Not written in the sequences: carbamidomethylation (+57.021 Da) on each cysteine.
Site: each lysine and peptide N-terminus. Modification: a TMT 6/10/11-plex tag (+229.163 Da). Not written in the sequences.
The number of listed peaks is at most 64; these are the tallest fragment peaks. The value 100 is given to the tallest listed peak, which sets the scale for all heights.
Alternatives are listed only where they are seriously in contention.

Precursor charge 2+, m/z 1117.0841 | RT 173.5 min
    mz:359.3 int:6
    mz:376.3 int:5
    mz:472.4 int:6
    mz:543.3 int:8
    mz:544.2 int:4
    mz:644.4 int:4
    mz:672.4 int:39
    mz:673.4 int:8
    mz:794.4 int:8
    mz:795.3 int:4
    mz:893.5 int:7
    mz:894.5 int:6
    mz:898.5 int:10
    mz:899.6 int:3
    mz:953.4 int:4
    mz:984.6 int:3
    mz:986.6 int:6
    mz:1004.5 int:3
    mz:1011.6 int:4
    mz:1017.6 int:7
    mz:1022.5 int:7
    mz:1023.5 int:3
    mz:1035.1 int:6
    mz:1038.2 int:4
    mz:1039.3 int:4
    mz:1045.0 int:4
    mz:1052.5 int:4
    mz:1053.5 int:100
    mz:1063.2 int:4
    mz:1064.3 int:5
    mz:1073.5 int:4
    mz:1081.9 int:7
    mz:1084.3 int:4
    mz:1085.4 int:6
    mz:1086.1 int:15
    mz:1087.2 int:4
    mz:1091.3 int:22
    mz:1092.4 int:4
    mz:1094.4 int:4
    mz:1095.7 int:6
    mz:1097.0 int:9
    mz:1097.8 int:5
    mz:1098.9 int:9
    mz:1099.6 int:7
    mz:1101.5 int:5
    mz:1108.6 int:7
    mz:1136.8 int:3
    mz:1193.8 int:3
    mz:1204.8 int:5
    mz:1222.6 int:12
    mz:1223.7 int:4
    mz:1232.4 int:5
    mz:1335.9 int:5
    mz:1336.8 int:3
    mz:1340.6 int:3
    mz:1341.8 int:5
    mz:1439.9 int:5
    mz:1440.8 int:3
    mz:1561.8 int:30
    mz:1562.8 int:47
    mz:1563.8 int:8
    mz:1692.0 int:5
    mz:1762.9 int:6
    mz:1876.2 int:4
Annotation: 376.3 y1+ +K, 794.4 y4+ +CEE, 893.5 y5+ +V, 1022.5 y6+ +E, 1222.6 y8+ +SI, 1335.9 y9+ +L, 1561.8 y11+ +PE, 472.4 b2+ +EI, 543.3 b3+ +A, 672.4 b4+ +E, 898.5 b6+ +PE, 1011.6 b7+ +L, 1340.6 b10+ +SIE, 1439.9 b11+ +V, 1004.5 y6-H2O+, 1204.8 y8-H2O+, 1193.8 b9-H2O+, 644.4 a4+, 673.4 b4+ 13C, 795.3 y4+ 13C, 899.6 b6+ 13C, 1023.5 y6+ 13C, 1223.7 y8+ 13C, 1336.8 y9+ 13C, 1440.8 b11+ 13C
Ranked matches:
* EIAEPELSIEVCEEK: 99%
PTMs: only the fixed ones | Elemental formula: C91[13C]8H163N19[15N]2O34S | Explained intensity: 35% | Bonds covered: 9 of 14 | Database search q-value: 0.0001 | Protein match: Cytoskeleton-associated protein 5 (Ckap5, A0A8I6ALB1) | Protein positions: 581-595 | Residues whose order the peaks leave open: E1-I2, P5-E6, S8-I9, C12-E14

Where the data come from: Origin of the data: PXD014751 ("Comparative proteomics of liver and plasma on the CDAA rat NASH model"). The sample analysed here came from Rattus norvegicus. Experimental condition: strain: Han Wistar (RjHan:WI); time: 12 weeks on diet; diet: CDAA and CSAA animals mixed in one TMT plex. The digestion used trypsin. Peptides were fragmented with CID and the spectra were recorded on Orbitrap Fusion Lumos. Fragment masses are of low resolution, good to about 0.5 m/z.